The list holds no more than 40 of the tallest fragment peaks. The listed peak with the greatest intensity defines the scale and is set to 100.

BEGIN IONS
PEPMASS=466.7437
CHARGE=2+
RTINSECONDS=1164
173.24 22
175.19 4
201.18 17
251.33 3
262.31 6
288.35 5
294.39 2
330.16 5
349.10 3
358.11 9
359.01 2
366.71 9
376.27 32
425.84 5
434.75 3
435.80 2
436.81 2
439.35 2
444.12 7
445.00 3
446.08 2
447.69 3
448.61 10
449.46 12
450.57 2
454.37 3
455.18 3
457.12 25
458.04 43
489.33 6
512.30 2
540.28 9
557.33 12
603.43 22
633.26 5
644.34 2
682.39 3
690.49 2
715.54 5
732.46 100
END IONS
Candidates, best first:
1) SIENINSR 99%
Modifications: none | Molecular formula: C37H65N13O15 | Theoretical neutral mass: 931.4723 Da | Share of listed intensity explained: 70% | Bond coverage: 6 of 7 | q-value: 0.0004 | Measured neutral mass: 931.473 Da | Order not fixed by the main ion series: S1-I2
Peak annotations: {"y1 +R": 175.19, "y2 +S": 262.31, "y3 +N": 376.27, "y4 +I": 489.33, "y5 +N": 603.43, "y6 +E": 732.46, "y6^2+": 366.71, "b2 +SI": 201.18, "b3 +E": 330.16, "b4 +N": 444.12, "b5 +I": 557.33, "b5-17": 540.28, "a2": 173.24, "parent-18^2+": 458.04}

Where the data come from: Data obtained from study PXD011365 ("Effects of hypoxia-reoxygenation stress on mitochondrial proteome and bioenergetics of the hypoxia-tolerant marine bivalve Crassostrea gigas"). In terms of species, the sample is from Magallana gigas. Conditions of this sample: material: gill mitochondria. Proteolytic enzyme: trypsin. The peptide ions were fragmented by CID. Fragment tolerance: 0.5 m/z.